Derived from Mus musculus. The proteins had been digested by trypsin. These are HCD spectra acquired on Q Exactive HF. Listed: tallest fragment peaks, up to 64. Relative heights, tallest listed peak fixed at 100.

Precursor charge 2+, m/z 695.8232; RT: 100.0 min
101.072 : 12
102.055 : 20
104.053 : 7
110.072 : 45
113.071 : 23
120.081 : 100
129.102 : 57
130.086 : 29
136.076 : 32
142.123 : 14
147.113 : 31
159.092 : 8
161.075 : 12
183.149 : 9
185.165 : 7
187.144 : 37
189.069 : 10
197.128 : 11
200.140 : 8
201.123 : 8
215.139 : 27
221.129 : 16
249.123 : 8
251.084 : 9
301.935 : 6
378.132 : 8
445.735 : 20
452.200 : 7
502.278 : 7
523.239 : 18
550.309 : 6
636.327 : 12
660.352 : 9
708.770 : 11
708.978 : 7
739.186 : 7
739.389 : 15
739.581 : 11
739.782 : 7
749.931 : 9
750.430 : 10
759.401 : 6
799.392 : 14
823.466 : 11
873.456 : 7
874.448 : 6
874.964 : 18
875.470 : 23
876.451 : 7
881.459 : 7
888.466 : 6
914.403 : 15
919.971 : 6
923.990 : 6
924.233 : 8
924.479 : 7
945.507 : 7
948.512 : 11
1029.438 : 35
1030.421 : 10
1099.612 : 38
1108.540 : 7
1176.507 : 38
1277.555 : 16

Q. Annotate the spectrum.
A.
120.081,imm(F)
129.102,y1-H2O
130.086,y1-NH3
136.076,imm(Y)
147.113,y1
187.144,a2
197.128,b2-H2O
215.139,b2
221.129,internal TF-CO
249.123,internal TF
378.132,internal FDD
452.200,y4
523.239,y5
636.327,y6
799.392,y7
914.403,y8
1029.438,y9
1176.507,y10
1277.555,y11

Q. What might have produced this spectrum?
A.
- ITFDDYIACCVK [very high, 99%]

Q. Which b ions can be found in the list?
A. b2.

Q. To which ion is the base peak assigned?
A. The signal at m/z 120.081 is annotated imm(F): the immonium ion of phenylalanine.